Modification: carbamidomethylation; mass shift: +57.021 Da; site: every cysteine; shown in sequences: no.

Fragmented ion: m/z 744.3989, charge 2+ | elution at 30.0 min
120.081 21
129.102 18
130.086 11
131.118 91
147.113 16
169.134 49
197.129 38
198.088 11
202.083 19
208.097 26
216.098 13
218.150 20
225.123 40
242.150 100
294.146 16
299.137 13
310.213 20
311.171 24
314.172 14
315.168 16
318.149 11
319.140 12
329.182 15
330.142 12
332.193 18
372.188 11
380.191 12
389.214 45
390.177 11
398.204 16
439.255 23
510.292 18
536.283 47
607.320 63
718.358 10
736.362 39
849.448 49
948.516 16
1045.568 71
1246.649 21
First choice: LQSNPVLEAFGNAK
Reliability: confident, 99%
Modified residues: none; Theoretical neutral mass: 1486.7780 Da; Precursor error: +3.5 ppm; Intensity explained: 86%; Bond coverage: 12 of 13; Precursor neutral mass: 1486.783 Da; Peptide ends: one end was not made by the enzyme; Order not shown by the fragments: L1-Q2
Labelled peaks: 147.113 -> y1, 218.150 -> y2, 332.193 -> y3, 389.214 -> y4, 536.283 -> y5, 607.320 -> y6, 736.362 -> y7, 849.448 -> y8, 948.516 -> y9, 1045.568 -> y10, 1246.649 -> y12, 242.150 -> b2, 329.182 -> b3, 129.102 -> y1-H2O, 130.086 -> y1-NH3, 315.168 -> y3-NH3, 372.188 -> y4-NH3, 718.358 -> y7-H2O, 225.123 -> b2-NH3, 311.171 -> b3-H2O, 169.134 -> internal-PV-CO, 197.129 -> internal-PV, 198.088 -> internal-QS-H2O, 202.083 -> internal-SN, 216.098 -> internal-QS, 299.137 -> internal-SNP, 310.213 -> internal-PVL, 314.172 -> internal-LEA, 319.140 -> internal-FGN, 330.142 -> internal-QSN, 390.177 -> internal-AFGN, 398.204 -> internal-SNPV, 439.255 -> internal-PVLE, 510.292 -> internal-PVLEA, 120.081 -> imm(F)

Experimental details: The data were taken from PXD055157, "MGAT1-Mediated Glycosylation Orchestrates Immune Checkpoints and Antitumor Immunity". The origin of the sample is Homo sapiens. Experimental condition: strain: MDA-MB-468; material: cell lysate; extract: anti-Flag immunopurification, on-bead digest. Digestion protease: trypsin. The spectra come from Q Exactive Plus, and fragmentation was by HCD.